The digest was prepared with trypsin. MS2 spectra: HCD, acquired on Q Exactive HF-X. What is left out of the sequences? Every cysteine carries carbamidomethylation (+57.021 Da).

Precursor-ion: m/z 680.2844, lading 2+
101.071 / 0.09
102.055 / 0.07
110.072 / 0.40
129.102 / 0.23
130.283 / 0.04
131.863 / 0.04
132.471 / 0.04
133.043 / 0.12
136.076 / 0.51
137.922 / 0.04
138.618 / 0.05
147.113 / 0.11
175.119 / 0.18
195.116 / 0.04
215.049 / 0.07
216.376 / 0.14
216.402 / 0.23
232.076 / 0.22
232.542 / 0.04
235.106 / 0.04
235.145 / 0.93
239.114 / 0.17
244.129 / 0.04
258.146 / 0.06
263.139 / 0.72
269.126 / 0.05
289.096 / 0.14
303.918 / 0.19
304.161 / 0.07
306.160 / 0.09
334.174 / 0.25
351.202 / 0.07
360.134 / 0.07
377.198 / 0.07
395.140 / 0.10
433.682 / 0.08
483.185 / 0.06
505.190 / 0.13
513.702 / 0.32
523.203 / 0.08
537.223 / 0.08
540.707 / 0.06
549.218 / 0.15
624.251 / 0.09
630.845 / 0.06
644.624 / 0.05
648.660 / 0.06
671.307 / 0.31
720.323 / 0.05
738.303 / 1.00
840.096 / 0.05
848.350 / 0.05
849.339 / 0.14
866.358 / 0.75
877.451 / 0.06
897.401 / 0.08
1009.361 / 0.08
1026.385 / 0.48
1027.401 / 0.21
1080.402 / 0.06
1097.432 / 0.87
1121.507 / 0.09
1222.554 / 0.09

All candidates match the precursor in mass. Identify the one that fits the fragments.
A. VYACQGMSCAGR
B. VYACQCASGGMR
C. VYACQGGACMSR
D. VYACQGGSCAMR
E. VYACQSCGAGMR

D fits best.

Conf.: almost certain
Peak identities: {"y1": 175.119, "y2": 306.160, "y3": 377.198, "y4": 537.223, "y5": 624.251, "y7": 738.303, "y8": 866.358, "y8^2": 433.682, "y9": 1026.385, "y9^2": 513.702, "y10": 1097.432, "y10^2": 549.218, "b2": 263.139, "b3": 334.174, "y8-18": 848.350, "y8-17": 849.339, "y9-17": 1009.361, "y9-17^2": 505.190, "y10-17": 1080.402, "y10-17^2": 540.707, "a2": 235.145, "internal AC": 232.076, "internal YA": 235.106, "internal CQ": 289.096, "internal ACQ": 360.134, "internal YAC": 395.140, "Q immonium": 101.071, "C(cam) immonium": 133.043, "Y immonium": 136.076}